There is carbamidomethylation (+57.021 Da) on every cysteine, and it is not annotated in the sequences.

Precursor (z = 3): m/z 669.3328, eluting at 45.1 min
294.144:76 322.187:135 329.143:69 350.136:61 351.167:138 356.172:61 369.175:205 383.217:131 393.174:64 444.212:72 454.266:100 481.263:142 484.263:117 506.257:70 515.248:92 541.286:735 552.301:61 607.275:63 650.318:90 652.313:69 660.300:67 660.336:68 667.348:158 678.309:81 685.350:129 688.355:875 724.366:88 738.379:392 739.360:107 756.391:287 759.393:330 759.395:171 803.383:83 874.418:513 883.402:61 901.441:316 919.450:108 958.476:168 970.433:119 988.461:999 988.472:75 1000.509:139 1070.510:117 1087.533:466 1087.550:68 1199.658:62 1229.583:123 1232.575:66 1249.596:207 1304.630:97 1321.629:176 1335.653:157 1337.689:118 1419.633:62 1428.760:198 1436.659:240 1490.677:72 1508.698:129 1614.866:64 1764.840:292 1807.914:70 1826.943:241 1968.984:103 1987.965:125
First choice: QLSGLADAYVNDAFGTAHR
Confidence in the match: 0.99
Elemental formula: C87H132N26O29; Calculated mass: 2004.9654 Da; Cleavages seen: 12 of 18; Protein match: Phosphoglycerate kinase (pgk, A0A3M7LE31); Protein positions: 132-150; Stretches of unproven order: Q1-L2, S3-A6, A17-R19
Peaks accounted for: {"350.136": "internal DAY", "369.175": "b4-NH3", "383.217": "y3", "484.263": "y4", "541.286": "y5", "652.313": "y12-H2O^2", "667.348": "b7-H2O", "685.350": "b7", "688.355": "y6", "738.379": "b8-H2O", "739.360": "b8-NH3", "756.391": "b8", "759.393": "y7", "874.418": "y8", "901.441": "b9-H2O", "919.450": "b9", "988.461": "y9", "1000.509": "b10-H2O", "1070.510": "y10-NH3", "1087.533": "y10", "1229.583": "b12-H2O", "1232.575": "y11-H2O", "1321.629": "y12", "1419.633": "y13-NH3", "1436.659": "y13", "1490.677": "y14-NH3", "1764.840": "y17"}

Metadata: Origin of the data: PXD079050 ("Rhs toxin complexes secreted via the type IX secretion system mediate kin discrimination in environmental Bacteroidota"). Taxonomy: Chryseobacterium nematophagum. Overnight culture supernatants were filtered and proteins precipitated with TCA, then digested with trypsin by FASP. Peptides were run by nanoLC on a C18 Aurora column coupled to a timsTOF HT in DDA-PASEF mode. Digest: trypsin. Instrument used: timsTOF HT.